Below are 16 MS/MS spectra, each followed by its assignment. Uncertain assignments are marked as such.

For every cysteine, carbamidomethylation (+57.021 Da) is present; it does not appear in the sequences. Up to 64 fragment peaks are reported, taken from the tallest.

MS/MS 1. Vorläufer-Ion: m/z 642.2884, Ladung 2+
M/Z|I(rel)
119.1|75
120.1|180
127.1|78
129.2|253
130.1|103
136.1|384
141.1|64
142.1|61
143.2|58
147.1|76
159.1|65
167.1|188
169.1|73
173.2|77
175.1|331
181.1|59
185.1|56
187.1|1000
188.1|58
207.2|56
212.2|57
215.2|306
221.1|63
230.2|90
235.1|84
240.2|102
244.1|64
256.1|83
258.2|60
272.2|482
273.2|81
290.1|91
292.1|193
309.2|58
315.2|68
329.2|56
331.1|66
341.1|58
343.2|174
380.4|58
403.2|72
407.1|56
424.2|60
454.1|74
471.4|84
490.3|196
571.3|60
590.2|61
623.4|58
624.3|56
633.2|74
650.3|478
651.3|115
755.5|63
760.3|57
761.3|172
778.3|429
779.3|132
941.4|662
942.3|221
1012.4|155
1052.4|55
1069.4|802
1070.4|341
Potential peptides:
1. DVGAYQCSIDR	secure, 99%
Mods: only the fixed ones | Formula: C52H82N16O20S | Intensity explained: 68% | Cleavages seen: 9 of 10 | Observed mass: 1282.562 Da | Order taken from the database: D1-V2
Assigned peaks:
* 136.1 = Imm-Y
* 175.1 = y1
* 187.1 = a2
* 215.2 = b2
* 244.1 = a3
* 272.2 = b3
* 290.1 = y2
* 315.2 = a4
* 343.2 = b4
* 403.2 = y3
* 471.4 = y7++
* 490.3 = y4
* 650.3 = y5
* 651.3 = y5 13C
* 760.3 = y6-H2O
* 761.3 = y6-NH3
* 778.3 = y6
* 779.3 = y6 13C
* 941.4 = y7
* 942.3 = y7 13C
* 1012.4 = y8
* 1052.4 = y9-NH3
* 1069.4 = y9
* 1070.4 = y9 13C

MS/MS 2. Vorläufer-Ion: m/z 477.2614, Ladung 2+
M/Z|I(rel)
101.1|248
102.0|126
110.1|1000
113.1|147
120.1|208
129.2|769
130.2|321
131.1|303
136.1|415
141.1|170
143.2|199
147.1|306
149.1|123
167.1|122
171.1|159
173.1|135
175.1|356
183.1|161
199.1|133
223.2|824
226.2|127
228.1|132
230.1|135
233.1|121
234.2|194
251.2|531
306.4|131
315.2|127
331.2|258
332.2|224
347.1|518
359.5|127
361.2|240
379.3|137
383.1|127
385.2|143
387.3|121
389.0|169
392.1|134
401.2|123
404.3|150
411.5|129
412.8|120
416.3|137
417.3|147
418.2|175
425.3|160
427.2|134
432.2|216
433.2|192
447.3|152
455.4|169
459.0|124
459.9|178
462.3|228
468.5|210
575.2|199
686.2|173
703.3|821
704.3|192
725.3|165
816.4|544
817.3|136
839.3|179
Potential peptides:
1. HLQLN(deam)ATR	secure, 99%
Mods: deamidation on N5 | Formula: C40H68N14O13 | Intensity explained: 33% | Cleavages seen: 6 of 7 | Observed mass: 952.508 Da | Order taken from the database: A6-T7
Assigned peaks:
* 175.1 = y1
* 223.2 = a2
* 233.1 = b2-H2O
* 251.2 = b2
* 347.1 = y3
* 361.2 = b3-H2O
* 462.3 = y4
* 468.5 = precursor-H2O++
* 575.2 = y5
* 703.3 = y6
* 704.3 = y6 13C
* 816.4 = y7
* 817.3 = y7 13C

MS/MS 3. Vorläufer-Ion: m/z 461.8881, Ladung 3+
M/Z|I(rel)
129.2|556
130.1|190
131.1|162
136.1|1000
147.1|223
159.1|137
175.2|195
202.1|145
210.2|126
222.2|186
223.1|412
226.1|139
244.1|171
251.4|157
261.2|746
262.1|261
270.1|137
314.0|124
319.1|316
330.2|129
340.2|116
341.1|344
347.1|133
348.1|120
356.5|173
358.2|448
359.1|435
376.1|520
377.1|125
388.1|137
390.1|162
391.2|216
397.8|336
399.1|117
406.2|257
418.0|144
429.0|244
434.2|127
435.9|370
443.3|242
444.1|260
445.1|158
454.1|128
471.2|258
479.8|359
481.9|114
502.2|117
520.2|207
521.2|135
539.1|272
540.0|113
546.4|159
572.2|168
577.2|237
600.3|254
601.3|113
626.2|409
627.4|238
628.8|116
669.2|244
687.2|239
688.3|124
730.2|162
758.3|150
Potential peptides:
1. SNRIESASYN(deam)NK	favoured, 75%
2. SNRIESASYNN(deam)K	outside chance, 25%
Observed mass: 1382.642 Da
Assigned peaks (first sequence):
* 136.1 = Imm-Y
* 147.1 = y1
* 261.2 = y2
* 341.1 = b3-NH3
* 358.2 = b3
* 376.1 = y3
* 377.1 = y3 13C
* 471.2 = b4
* 539.1 = y4
* 540.0 = y4 13C
* 572.2 = a5
* 600.3 = b5
* 601.3 = b5 13C
* 626.2 = y5
* 669.2 = b6-H2O
* 687.2 = b6
* 688.3 = b6 13C
* 758.3 = b7

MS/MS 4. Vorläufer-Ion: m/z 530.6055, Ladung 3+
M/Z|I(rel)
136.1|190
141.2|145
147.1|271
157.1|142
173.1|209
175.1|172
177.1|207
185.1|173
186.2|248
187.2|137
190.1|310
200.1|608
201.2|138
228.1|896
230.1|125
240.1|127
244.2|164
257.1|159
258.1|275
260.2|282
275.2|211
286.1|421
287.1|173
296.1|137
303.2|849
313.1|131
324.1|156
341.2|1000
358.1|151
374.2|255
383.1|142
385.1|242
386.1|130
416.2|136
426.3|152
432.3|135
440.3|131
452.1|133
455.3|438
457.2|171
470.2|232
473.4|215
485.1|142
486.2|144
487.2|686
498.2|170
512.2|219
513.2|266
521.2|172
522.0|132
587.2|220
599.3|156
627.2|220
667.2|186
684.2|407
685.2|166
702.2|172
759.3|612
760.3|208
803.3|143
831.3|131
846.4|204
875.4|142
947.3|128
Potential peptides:
1. NNRIEGFGN(deam)NVVQK	favoured, 70%
2. NNRIEGFGNN(deam)VVQK	outside chance, 25%
Observed mass: 1588.795 Da
Assigned peaks (first sequence):
* 147.1 = y1
* 275.2 = y2
* 374.2 = y3
* 385.1 = b3
* 416.2 = b7++
* 455.3 = y4-H2O
* 470.2 = a4
* 473.4 = y4 or y9-H2O++
* 498.2 = b4
* 587.2 = y5
* 599.3 = a5
* 627.2 = b5
* 667.2 = b6-NH3
* 684.2 = b6
* 702.2 = y6
* 759.3 = y7
* 760.3 = y7 13C
* 831.3 = b7

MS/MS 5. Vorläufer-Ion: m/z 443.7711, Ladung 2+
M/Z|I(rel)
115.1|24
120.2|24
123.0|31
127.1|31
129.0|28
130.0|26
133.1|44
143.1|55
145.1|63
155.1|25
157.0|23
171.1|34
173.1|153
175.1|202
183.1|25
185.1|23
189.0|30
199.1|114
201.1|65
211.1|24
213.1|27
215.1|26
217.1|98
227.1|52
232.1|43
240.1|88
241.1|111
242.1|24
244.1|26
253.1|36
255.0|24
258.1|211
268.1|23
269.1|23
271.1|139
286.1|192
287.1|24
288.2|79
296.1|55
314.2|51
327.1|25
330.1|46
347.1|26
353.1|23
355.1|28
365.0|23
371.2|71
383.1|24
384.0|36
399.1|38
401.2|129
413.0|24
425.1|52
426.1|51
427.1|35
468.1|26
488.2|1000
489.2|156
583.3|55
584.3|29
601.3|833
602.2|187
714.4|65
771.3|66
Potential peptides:
1. N(deam)GLLSIIR	secure, 99%
Mods: deamidation on N1 | Formula: C39H71N11O12 | Intensity explained: 66% | Cleavages seen: 6 of 7 | Observed mass: 885.528 Da | Order taken from the database: N1-G2
Assigned peaks:
* 155.1 = b2-H2O
* 157.0 = y1-H2O
* 173.1 = b2
* 175.1 = y1
* 258.1 = a3
* 268.1 = b3-H2O
* 271.1 = y2-NH3
* 286.1 = b3
* 288.2 = y2
* 371.2 = a4
* 399.1 = b4
* 401.2 = y3
* 468.1 = b5-H2O
* 488.2 = y4
* 489.2 = y4 13C
* 583.3 = y5-H2O
* 601.3 = y5
* 602.2 = y5 13C
* 714.4 = y6

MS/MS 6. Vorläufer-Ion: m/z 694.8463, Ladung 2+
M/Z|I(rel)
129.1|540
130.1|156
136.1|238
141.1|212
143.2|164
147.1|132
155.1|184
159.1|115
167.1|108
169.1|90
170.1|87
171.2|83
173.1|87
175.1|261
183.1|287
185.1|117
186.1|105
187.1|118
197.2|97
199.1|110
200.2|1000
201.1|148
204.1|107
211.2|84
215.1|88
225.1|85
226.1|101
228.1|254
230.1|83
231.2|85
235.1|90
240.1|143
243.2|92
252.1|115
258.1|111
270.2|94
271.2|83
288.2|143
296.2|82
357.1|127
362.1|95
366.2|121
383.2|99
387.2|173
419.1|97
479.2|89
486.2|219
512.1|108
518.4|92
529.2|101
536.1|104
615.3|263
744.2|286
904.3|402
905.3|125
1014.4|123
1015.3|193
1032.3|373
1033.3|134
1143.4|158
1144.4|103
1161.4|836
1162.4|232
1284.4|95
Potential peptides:
1. NIEQCEEVVLR	secure, 99%
Mods: only the fixed ones | Formula: C57H97N17O21S | Intensity explained: 47% | Cleavages seen: 9 of 10 | Observed mass: 1387.678 Da | Order taken from the database: N1-I2
Assigned peaks:
* 175.1 = y1
* 200.2 = a2
* 228.1 = b2
* 288.2 = y2
* 357.1 = b3
* 387.2 = y3
* 486.2 = y4
* 615.3 = y5
* 744.2 = y6
* 904.3 = y7
* 905.3 = y7 13C
* 1014.4 = y8-H2O
* 1015.3 = y8-NH3
* 1032.3 = y8
* 1033.3 = y8 13C
* 1161.4 = y9
* 1162.4 = y9 13C

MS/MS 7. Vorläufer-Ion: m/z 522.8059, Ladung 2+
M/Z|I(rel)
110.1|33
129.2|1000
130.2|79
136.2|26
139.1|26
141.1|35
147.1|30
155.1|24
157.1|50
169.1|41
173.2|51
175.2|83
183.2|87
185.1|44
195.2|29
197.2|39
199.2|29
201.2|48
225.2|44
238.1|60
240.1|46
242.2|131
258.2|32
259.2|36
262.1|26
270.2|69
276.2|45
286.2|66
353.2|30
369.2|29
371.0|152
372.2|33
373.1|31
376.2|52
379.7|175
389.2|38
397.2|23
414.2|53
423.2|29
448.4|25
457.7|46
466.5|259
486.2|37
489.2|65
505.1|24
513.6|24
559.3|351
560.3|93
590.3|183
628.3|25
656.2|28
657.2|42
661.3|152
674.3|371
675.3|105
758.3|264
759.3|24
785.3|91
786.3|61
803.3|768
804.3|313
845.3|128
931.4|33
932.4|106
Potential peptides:
1. LKEN(deam)GLITR	secure, 99%
Mods: deamidation on N4 | Formula: C45H81N13O15 | Intensity explained: 46% | Cleavages seen: 7 of 8 | Observed mass: 1043.597 Da | Order taken from the database: G5-L6
Assigned peaks:
* 157.1 = y1-H2O
* 175.2 = y1
* 225.2 = b2-NH3
* 242.2 = b2
* 276.2 = y2
* 353.2 = b3-H2O
* 371.0 = b3
* 389.2 = y3
* 466.5 = y8++
* 486.2 = b4
* 559.3 = y5
* 560.3 = y5 13C
* 657.2 = y6-NH3
* 674.3 = y6
* 675.3 = y6 13C
* 785.3 = y7-H2O
* 803.3 = y7
* 804.3 = y7 13C
* 931.4 = y8

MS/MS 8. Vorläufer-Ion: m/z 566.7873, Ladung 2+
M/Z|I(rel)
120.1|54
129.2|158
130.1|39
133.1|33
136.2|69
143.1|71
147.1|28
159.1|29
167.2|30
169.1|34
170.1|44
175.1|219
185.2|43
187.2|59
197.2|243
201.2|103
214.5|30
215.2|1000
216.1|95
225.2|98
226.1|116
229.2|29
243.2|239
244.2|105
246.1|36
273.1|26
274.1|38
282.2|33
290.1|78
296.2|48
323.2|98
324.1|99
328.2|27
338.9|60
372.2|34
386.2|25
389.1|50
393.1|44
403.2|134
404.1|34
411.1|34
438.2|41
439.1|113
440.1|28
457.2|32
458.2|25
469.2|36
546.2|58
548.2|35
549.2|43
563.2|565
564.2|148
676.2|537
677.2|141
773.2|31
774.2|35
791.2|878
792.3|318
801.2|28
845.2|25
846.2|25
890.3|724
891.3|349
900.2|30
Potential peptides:
1. EIVDICLDR	secure, 99%
Mods: only the fixed ones | Formula: C47H81N13O17S | Intensity explained: 73% | Cleavages seen: 7 of 8 | Observed mass: 1131.560 Da | Order taken from the database: E1-I2
Assigned peaks:
* 175.1 = y1
* 215.2 = a2
* 225.2 = b2-H2O
* 243.2 = b2
* 290.1 = y2
* 324.1 = b3-H2O
* 386.2 = y3-NH3
* 403.2 = y3
* 404.1 = y3 13C
* 439.1 = b4-H2O
* 440.1 = b4-H2O 13C
* 457.2 = b4
* 546.2 = y4-NH3
* 563.2 = y4
* 564.2 = y4 13C
* 676.2 = y5
* 677.2 = y5 13C
* 773.2 = y6-H2O
* 774.2 = y6-NH3
* 791.2 = y6
* 792.3 = y6 13C
* 890.3 = y7
* 891.3 = y7 13C

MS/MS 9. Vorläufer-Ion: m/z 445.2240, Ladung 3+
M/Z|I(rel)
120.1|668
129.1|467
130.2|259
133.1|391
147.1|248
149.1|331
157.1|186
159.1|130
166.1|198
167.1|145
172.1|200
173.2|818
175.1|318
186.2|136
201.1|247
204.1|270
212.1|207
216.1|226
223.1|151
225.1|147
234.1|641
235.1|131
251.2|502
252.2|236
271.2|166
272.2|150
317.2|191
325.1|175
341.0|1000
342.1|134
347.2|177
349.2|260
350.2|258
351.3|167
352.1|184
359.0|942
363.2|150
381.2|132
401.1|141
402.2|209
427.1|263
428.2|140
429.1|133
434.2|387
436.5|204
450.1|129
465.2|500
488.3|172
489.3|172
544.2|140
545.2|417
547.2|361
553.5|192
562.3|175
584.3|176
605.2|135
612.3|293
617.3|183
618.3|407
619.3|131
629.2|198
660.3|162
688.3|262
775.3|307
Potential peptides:
1. IHVDFCQSLSK	secure, 99%
Mods: only the fixed ones | Formula: C58H92N16O18S | Intensity explained: 26% | Cleavages seen: 8 of 10 | Observed mass: 1332.650 Da | Order taken from the database: I1-H2, V3-D4
Assigned peaks:
* 120.1 = Imm-F
* 129.1 = y1-H2O
* 147.1 = y1
* 216.1 = y2-H2O
* 223.1 = a2
* 234.1 = y2
* 251.2 = b2
* 347.2 = y3
* 434.2 = y4
* 465.2 = b4
* 562.3 = y5
* 612.3 = b5

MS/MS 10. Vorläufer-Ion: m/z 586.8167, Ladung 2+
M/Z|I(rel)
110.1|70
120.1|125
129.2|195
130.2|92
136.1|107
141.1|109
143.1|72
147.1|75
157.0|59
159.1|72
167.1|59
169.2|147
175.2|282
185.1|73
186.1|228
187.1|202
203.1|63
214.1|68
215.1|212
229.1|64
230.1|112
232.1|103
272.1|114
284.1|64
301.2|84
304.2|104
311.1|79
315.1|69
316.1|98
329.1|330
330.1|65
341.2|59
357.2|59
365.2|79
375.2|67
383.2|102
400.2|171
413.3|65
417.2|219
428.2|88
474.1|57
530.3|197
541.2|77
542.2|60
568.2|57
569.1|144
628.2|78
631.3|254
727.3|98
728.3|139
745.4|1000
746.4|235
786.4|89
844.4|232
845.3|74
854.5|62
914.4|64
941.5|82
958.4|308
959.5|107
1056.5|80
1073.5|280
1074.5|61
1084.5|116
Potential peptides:
1. VN(deam)N(deam)LSLLNQR	favoured, 80%
2. VN(deam)NLSLLNQ(deam)R	outside chance, 15%
3. VNN(deam)LSLLNQ(deam)R	outside chance, 5%
Observed mass: 1171.619 Da
Assigned peaks (first sequence):
* 157.0 = y1-H2O
* 175.2 = y1
* 215.1 = b2
* 330.1 = b3
* 400.2 = y3-NH3
* 417.2 = y3
* 530.3 = y4 or b5
* 941.5 = y8-NH3
* 958.4 = y8
* 959.5 = y8 13C
* 1056.5 = y9-NH3
* 1073.5 = y9
* 1074.5 = y9 13C

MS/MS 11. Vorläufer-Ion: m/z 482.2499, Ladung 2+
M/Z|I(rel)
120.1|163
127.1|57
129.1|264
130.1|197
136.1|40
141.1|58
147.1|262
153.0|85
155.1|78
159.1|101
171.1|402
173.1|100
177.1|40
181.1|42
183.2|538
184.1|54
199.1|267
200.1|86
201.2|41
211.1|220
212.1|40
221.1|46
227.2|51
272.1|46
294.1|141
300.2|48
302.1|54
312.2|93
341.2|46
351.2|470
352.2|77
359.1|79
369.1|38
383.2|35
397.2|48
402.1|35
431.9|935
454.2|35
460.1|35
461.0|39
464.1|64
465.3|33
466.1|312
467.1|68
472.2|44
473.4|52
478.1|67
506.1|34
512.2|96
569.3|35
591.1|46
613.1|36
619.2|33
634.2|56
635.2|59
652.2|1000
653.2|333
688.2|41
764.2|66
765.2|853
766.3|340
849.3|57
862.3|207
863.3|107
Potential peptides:
1. TPLWN(deam)GFK	secure, 99%
Mods: deamidation on N5 | Formula: C47H66N10O12 | Intensity explained: 68% | Cleavages seen: 6 of 7 | Observed mass: 962.485 Da | Order taken from the database: G6-F7
Assigned peaks:
* 120.1 = Imm-F
* 129.1 = y1-H2O
* 147.1 = y1
* 159.1 = Imm-W
* 171.1 = a2
* 181.1 = b2-H2O
* 199.1 = b2
* 294.1 = y2 or b3-H2O
* 312.2 = b3
* 351.2 = y3
* 352.2 = y3 13C
* 431.9 = y7++
* 466.1 = y4
* 467.1 = y4 13C
* 635.2 = y5-NH3
* 652.2 = y5
* 653.2 = y5 13C
* 765.2 = y6
* 766.3 = y6 13C
* 862.3 = y7
* 863.3 = y7 13C

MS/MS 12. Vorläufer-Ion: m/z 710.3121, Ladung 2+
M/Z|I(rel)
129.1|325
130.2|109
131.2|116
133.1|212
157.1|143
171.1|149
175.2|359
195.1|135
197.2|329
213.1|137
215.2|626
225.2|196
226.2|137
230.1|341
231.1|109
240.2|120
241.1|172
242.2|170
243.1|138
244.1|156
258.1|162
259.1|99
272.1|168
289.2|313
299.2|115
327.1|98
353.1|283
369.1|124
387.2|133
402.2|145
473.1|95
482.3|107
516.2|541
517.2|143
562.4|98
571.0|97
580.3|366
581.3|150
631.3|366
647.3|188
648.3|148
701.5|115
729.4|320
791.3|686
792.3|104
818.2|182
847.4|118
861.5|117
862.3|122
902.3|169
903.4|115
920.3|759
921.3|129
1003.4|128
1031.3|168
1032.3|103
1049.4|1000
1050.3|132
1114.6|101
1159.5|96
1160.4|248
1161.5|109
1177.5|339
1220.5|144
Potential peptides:
1. ELQEECDNINR	secure, 99%
Mods: only the fixed ones | Formula: C55H90N18O24S | Intensity explained: 57% | Cleavages seen: 9 of 10 | Observed mass: 1418.610 Da | Order taken from the database: E1-L2
Assigned peaks:
* 157.1 = y1-H2O
* 175.2 = y1
* 215.2 = a2
* 225.2 = b2-H2O
* 243.1 = b2
* 272.1 = y2-NH3
* 289.2 = y2
* 353.1 = b3-H2O
* 402.2 = y3
* 482.3 = b4-H2O
* 516.2 = y4
* 517.2 = y4 13C
* 631.3 = y5
* 701.5 = precursor-H2O++
* 791.3 = y6
* 792.3 = y6 13C
* 902.3 = y7-H2O
* 903.4 = y7-H2O 13C
* 920.3 = y7
* 921.3 = y7 13C
* 1031.3 = y8-H2O
* 1049.4 = y8
* 1050.3 = y8 13C
* 1159.5 = y9-H2O
* 1160.4 = y9-NH3
* 1161.5 = y9-NH3 13C
* 1177.5 = y9

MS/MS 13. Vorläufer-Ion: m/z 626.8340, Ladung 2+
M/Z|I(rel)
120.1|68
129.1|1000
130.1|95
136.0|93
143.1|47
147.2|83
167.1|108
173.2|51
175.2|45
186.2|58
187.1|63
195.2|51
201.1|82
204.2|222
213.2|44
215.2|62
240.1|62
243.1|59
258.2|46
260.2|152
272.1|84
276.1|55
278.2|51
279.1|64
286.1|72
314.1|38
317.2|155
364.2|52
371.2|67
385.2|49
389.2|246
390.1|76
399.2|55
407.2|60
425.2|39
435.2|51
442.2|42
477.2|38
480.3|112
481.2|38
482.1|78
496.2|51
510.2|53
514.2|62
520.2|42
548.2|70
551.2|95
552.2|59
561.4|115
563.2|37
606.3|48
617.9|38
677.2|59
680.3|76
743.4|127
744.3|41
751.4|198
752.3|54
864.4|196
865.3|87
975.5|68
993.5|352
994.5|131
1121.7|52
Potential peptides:
1. MKEIAQ(deam)SFLGK	secure, 99%
Mods: deamidation on Q6 | Formula: C56H93N13O17S | Intensity explained: 62% | Cleavages seen: 9 of 10 | Observed mass: 1251.653 Da | Order taken from the database: S7-F8
Assigned peaks:
* 120.1 = Imm-F
* 129.1 = y1-H2O
* 147.2 = y1
* 186.2 = y2-H2O
* 187.1 = y2-NH3
* 204.2 = y2
* 243.1 = b2-NH3
* 260.2 = b2
* 276.1 = y5++
* 317.2 = y3
* 371.2 = b3-H2O
* 389.2 = b3
* 390.1 = b3 13C
* 551.2 = y5
* 561.4 = y10++
* 617.9 = precursor-H2O++
* 680.3 = y6
* 751.4 = y7
* 752.3 = y7 13C
* 864.4 = y8
* 865.3 = y8 13C
* 975.5 = y9-H2O
* 993.5 = y9
* 994.5 = y9 13C
* 1121.7 = y10

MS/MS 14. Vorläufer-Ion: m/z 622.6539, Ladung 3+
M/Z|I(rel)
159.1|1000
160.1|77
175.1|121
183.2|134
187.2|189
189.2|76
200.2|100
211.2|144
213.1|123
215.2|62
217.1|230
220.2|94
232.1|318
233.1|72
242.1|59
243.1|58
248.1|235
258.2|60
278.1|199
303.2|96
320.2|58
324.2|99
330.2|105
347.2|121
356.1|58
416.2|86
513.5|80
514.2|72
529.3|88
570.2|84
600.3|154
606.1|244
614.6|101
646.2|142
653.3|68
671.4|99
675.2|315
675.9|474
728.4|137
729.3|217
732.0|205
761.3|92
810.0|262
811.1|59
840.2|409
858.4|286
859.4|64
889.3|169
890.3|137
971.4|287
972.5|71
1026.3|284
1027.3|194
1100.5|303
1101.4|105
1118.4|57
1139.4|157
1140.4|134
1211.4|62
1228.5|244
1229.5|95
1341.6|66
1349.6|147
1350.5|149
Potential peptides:
1. SCYNIQELEEALLKR	secure, 99%
Mods: only the fixed ones | Formula: C80H132N22O27S | Intensity explained: 28% | Cleavages seen: 13 of 14 | Observed mass: 1864.940 Da | Order taken from the database: S1-C2
Assigned peaks:
* 175.1 = y1
* 303.2 = y2
* 416.2 = y3
* 529.3 = y4
* 600.3 = y5
* 614.6 = y10++
* 671.4 = y11++
* 728.4 = y12++
* 729.3 = y6
* 810.0 = y13++
* 858.4 = y7
* 859.4 = y7 13C
* 971.4 = y8
* 972.5 = y8 13C
* 1100.5 = y9
* 1101.4 = y9 13C
* 1228.5 = y10
* 1229.5 = y10 13C
* 1341.6 = y11

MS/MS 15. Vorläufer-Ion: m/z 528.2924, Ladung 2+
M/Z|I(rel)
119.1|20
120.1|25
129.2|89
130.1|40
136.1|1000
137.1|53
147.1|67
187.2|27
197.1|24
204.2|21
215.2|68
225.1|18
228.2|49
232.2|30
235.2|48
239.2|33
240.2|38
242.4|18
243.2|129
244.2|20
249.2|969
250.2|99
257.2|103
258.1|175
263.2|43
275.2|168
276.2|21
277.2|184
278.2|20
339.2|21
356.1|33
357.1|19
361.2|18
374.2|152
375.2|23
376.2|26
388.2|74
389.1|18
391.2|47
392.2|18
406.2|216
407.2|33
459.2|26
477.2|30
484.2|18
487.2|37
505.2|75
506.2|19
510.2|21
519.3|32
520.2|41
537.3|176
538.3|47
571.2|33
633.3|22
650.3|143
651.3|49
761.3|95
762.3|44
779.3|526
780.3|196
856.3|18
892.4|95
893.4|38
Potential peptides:
1. YLQ(deam)YLINK	probable, 90%
2. YLQ(deam)LYINK	outside chance, 10%
Mods: deamidation on Q3 | Formula: C51H78N10O14 | Intensity explained: 51% | Cleavages seen: 5 of 7 | Observed mass: 1054.570 Da | Order taken from the database: Y1-L2, I6-N7
Assigned peaks (first sequence):
* 129.2 = y1-H2O
* 147.1 = y1
* 243.2 = y2-H2O
* 249.2 = a2
* 277.2 = b2
* 356.1 = y3-H2O
* 374.2 = y3
* 375.2 = y3 13C
* 388.2 = b3-H2O
* 406.2 = b3
* 407.2 = b3 13C
* 487.2 = y4
* 519.3 = precursor-H2O++
* 633.3 = y5-NH3
* 650.3 = y5
* 651.3 = y5 13C
* 779.3 = y6
* 780.3 = y6 13C
* 892.4 = y7 or b7-NH3

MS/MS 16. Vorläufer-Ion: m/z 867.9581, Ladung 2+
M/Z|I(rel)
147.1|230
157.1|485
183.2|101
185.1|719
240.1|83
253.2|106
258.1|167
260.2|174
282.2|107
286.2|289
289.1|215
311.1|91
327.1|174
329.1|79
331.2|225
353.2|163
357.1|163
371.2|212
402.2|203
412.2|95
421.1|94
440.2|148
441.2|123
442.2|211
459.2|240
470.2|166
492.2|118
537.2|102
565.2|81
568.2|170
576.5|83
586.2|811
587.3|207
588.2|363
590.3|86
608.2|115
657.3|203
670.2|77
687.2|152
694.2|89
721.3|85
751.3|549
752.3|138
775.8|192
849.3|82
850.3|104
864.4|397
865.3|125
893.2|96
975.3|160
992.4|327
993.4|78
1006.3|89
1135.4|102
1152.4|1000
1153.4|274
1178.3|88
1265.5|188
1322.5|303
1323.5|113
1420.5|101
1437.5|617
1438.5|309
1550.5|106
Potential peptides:
1. LALN(deam)GICQLYEQAIK	secure, 99%
Mods: deamidation on N4 | Formula: C77H127N19O24S | Intensity explained: 60% | Cleavages seen: 13 of 14 | Observed mass: 1733.902 Da | Order taken from the database: L1-A2
Assigned peaks:
* 147.1 = y1
* 157.1 = a2
* 185.1 = b2
* 260.2 = y2
* 331.2 = y3
* 442.2 = a5 or y4-NH3
* 459.2 = y4
* 470.2 = b5
* 565.2 = b6-H2O
* 588.2 = y5
* 751.3 = y6
* 752.3 = y6 13C
* 775.8 = y13++
* 864.4 = y7
* 865.3 = y7 13C
* 975.3 = y8-NH3
* 992.4 = y8
* 993.4 = y8 13C
* 1135.4 = y9-NH3
* 1152.4 = y9
* 1153.4 = y9 13C
* 1265.5 = y10
* 1322.5 = y11
* 1323.5 = y11 13C
* 1420.5 = y12-NH3
* 1437.5 = y12
* 1438.5 = y12 13C
* 1550.5 = y13

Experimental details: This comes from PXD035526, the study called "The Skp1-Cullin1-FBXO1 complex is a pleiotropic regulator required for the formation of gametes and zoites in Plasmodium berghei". organism=Plasmodium berghei anka. Fragment masses are of low resolution, good to about 0.5 m/z.